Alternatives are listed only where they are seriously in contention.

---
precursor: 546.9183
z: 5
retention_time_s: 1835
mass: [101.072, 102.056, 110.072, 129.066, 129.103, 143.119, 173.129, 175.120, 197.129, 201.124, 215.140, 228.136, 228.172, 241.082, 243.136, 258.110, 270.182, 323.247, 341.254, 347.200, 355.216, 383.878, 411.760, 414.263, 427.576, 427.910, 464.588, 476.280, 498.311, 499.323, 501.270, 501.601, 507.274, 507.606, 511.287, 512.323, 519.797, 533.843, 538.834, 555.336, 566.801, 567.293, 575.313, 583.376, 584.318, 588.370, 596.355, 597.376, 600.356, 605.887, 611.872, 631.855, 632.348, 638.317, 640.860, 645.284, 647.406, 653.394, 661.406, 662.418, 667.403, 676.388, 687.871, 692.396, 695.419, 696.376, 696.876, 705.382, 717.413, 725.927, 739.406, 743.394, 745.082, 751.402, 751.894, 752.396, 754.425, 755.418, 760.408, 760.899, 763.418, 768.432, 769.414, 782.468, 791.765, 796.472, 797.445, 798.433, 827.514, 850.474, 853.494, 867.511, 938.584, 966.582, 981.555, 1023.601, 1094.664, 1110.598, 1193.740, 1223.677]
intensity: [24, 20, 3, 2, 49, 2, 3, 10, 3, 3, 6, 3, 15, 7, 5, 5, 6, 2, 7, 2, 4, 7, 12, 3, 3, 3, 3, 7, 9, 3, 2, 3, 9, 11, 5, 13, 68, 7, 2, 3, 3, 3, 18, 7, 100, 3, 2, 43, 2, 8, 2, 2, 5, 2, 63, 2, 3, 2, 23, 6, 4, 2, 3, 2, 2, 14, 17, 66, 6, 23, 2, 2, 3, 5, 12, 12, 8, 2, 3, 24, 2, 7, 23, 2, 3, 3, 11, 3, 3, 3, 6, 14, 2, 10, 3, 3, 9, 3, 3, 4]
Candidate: VKLSATARPVAVQELESELHQLRR (almost certain)
Mods: none
Molecular formula: C118H204N38O36
Calculated monoisotopic mass: 2729.5300 Da
Explained intensity: 72%
Annotated peaks: 175.120 -> y1+, 355.216 -> y5++, 411.760 -> y6++, 476.280 -> y7++, 519.797 -> y8++, 584.318 -> y9++, 640.860 -> y10++, 427.576 -> y10+++, 705.382 -> y11++, 769.414 -> y12++, 768.432 -> y20+++, 797.445 -> y21+++, 228.172 -> b2+, 341.254 -> b3+, 499.323 -> b5+, 827.514 -> b8+, 414.263 -> b8++, 512.323 -> b10++, 1094.664 -> b11+, 1193.740 -> b12+, 597.376 -> b12++, 661.406 -> b13++, 725.927 -> b14++, 782.468 -> b15++, 555.336 -> y4-NH3+, 692.396 -> y5-NH3+, 511.287 -> y8-NH3++, 575.313 -> y9-H2O++, 631.855 -> y10-H2O++, 632.348 -> y10-NH3++, 696.376 -> y11-H2O++, 696.876 -> y11-NH3++, 760.408 -> y12-H2O++, 760.899 -> y12-NH3++, 323.247 -> b3-H2O+, 538.834 -> b11-H2O++, 588.370 -> b12-H2O++, 717.413 -> b14-NH3++, 173.129 -> internal-LS-CO, 197.129 -> internal-PV, 201.124 -> internal-LS, 215.140 -> internal-EL-CO, 228.136 -> internal-VQ, 243.136 -> internal-EL, 258.110 -> internal-QE, 270.182 -> internal-VAV, 101.072 -> imm. Q, 102.056 -> imm. E, 110.072 -> imm. H, 427.910 -> y10+++ 13C

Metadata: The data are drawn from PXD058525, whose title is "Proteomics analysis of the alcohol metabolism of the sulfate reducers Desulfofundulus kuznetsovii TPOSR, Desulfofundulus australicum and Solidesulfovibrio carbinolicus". The peptides come from proteins digested with trypsin. Fragmentation by HCD; spectra measured on Orbitrap Exploris 480.